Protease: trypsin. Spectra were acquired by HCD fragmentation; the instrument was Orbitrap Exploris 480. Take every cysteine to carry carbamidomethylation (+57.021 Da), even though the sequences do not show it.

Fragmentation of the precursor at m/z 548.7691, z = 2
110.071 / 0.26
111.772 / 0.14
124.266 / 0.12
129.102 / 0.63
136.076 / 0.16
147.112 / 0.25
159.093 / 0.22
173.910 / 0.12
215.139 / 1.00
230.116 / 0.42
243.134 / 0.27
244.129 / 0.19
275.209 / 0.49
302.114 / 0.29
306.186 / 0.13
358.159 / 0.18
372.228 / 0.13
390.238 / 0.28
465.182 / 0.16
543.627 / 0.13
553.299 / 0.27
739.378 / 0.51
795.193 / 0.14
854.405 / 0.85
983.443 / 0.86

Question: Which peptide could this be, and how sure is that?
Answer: IQ[+0.9840]DWYDKK, probability 99%

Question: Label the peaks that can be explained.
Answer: a2 215.139, y7 983.443, y6 854.405, y1-H2O 129.102, y5 739.378, y2 275.209, internal-DW 302.114, y3 390.238, b2 243.134, y4 553.299, y1 147.112, immonium W 159.093, internal-DK 244.129, b3 358.159, immonium Y 136.076, y3-H2O 372.228

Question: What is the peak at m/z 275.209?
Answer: Assignment for m/z 275.209: y2, i.e. the last 2 residues (KK), charge 1+.

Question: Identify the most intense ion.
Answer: The annotation at m/z 215.139 is a2, which stands for the first 2 residues (IQ), charge 1+, minus CO.

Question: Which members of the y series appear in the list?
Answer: y1, y2, y3, y4, y5, y6 and y7.